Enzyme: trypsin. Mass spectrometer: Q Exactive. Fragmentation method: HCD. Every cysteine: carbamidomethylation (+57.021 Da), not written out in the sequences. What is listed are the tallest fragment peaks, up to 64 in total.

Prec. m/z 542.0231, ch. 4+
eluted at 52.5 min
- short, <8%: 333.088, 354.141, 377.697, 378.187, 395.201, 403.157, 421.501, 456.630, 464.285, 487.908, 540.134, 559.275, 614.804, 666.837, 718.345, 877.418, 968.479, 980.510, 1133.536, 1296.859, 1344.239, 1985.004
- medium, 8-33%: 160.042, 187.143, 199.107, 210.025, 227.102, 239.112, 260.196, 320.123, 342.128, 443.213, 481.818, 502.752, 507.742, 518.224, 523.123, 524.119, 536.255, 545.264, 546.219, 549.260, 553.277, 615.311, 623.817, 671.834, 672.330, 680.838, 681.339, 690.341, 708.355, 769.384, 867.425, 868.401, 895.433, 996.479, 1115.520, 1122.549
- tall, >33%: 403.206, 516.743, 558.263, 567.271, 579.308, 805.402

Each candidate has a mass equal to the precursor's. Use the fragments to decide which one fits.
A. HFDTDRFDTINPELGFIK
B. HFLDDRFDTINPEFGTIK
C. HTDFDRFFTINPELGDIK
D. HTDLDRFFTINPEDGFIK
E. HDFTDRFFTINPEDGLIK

D fits best.

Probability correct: 99%
Assigned peaks:
PE-CO internal	199.107
PE internal	227.102
b2	239.112
y2	260.196
DGF internal	320.123
PED internal	342.128
b3	354.141
y7^2+	403.206
b7^2+	443.213
y4	464.285
b8-H2O^2+	507.742
b8^2+	516.743
PEDGF internal	546.219
b9-H2O^2+	558.263
b9^2+	567.271
y5	579.308
b10-H2O^2+	614.804
b10-H2O^2+ 13C	615.311
b10^2+	623.817
b11-H2O^2+	671.834
b11-NH3^2+	672.330
b11^2+	680.838
b11^2+ 13C	681.339
y6-H2O	690.341
y6	708.355
y7	805.402
b7-NH3	868.401
b9-H2O	1115.520
b9	1133.536